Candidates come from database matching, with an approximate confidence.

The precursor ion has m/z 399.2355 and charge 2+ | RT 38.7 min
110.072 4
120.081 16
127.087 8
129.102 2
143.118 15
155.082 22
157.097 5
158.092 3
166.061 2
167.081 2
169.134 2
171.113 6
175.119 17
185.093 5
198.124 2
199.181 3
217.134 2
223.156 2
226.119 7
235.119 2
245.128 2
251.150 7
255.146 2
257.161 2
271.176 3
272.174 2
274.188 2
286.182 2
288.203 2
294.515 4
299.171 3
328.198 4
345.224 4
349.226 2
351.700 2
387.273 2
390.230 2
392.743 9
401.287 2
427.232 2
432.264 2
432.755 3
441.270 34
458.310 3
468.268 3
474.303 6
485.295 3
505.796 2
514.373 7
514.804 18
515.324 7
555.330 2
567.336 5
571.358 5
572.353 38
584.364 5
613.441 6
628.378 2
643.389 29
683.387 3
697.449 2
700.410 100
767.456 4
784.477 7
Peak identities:
175.12 → y1
274.19 → y2
345.22 → y3
458.31 → y4
572.35 → y6
643.39 → y7
700.41 → y8
155.08 → b2
226.12 → b3
158.09 → y1-NH3
257.16 → y2-NH3
328.20 → y3-NH3
555.33 → y6-NH3
683.39 → y8-NH3
127.09 → a2
198.12 → a3
390.23 → prec-H2O^2
143.12 → int. GL-CO
171.11 → int. GL
299.17 → int. AGGL
Proposed peptide: PGAGGLAVR (confidence 0.99)
Modifications: none; Protein match: N-acetylglucosamine-1-phosphodiester alpha-N-acetylglucosaminidase (NAGPA, Q9UK23); Location: 71-79; Organism: Homo sapiens

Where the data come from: The sample was sourced from Homo sapiens. The fragmentation method was HCD.